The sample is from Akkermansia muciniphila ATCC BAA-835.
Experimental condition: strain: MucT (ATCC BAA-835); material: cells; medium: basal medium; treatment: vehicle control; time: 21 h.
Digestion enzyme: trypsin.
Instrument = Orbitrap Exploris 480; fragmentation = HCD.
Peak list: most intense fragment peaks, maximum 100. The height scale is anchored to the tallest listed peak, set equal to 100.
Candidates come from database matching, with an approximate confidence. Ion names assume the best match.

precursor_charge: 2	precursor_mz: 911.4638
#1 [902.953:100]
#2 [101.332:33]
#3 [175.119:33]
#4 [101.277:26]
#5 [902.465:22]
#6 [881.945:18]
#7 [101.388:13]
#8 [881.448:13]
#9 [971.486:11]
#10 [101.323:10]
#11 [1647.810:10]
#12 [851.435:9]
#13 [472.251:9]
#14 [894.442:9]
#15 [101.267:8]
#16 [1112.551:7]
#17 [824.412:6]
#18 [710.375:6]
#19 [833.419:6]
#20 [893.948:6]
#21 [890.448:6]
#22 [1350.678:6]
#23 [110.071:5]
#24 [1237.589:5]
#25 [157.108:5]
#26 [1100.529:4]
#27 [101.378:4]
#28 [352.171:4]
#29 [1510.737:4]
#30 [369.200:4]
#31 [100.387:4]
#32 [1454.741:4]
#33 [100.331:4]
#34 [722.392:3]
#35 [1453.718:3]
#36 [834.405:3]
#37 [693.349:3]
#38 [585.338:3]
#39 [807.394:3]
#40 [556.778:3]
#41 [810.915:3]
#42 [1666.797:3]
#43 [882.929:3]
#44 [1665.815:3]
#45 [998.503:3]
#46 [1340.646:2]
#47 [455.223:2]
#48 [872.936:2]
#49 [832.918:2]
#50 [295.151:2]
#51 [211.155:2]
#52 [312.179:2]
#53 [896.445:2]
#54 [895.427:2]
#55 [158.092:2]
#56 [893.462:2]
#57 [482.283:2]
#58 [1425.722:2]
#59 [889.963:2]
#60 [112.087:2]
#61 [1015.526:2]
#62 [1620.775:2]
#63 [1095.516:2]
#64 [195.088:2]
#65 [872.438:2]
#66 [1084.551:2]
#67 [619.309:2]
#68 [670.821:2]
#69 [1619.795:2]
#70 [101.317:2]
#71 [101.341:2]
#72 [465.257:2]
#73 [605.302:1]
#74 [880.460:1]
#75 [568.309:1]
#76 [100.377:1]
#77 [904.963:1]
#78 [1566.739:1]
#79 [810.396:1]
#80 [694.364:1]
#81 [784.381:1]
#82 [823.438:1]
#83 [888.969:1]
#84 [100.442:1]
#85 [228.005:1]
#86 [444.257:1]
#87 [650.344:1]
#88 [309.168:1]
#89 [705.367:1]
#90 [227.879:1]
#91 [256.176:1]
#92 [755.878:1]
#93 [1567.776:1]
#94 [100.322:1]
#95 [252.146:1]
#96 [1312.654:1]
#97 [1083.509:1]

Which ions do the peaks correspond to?
y1 +R (175.119) | y2 +H (312.179) | y3 +G (369.200) | y4 +L (482.283) | y6 +PM (710.375) | y7 +N (824.412) | y8 +F (971.486) | y9 +E (1100.529) | y10 +H (1237.589) | y11 +L (1350.678) | y13 +SE (1566.739) | y14 +V (1665.815) | y14++ (833.419) | b2 +RV (256.176) | b4 +SE (472.251) | b5 +L (585.338) | b6 +H (722.392) | b7 +E (851.435) | b8 +F (998.503) | b9 +N (1112.551) | b9++ (556.778) | b10++ +P (605.302) | b11 +M (1340.646) | b11++ (670.821) | b12 +L (1453.718) | b13 +G (1510.737) | b13++ (755.878) | b14 +H (1647.810) | y1-H2O (157.108) | y1-NH3 (158.092) | y2-NH3 (295.151) | y3-NH3 (352.171) | y4-NH3 (465.257) | y6-NH3 (693.349) | y7-NH3 (807.394) | y9-NH3 (1083.509) | b4-NH3 (455.223) | b5-NH3 (568.309) | b6-NH3 (705.367) | b7-NH3 (834.405) | b9-NH3 (1095.516) | a4 (444.257) | a7 (823.438) | a9 (1084.551) | a11 (1312.654) | a12 (1425.722) | precursor-H2O++ (902.465) | precursor-NH3++ (902.953) | internal GH (195.088) | H immonium (110.071) | R-NH3 immonium (112.087)

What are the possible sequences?
RVSELHEFNPMLGHR, 99%

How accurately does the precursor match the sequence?
The calculated m/z comes out at 911.4625, for an error of +1.4 ppm.

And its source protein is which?
Pyruvate, phosphate dikinase (Amuc_1974, B2UNS1), residues 691 to 705.

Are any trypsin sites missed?
1: after R1.

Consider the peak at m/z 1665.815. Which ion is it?
That peak, m/z 1665.815, is y14: the last 14 residues (VSELHEFNPMLGHR), charge 1+.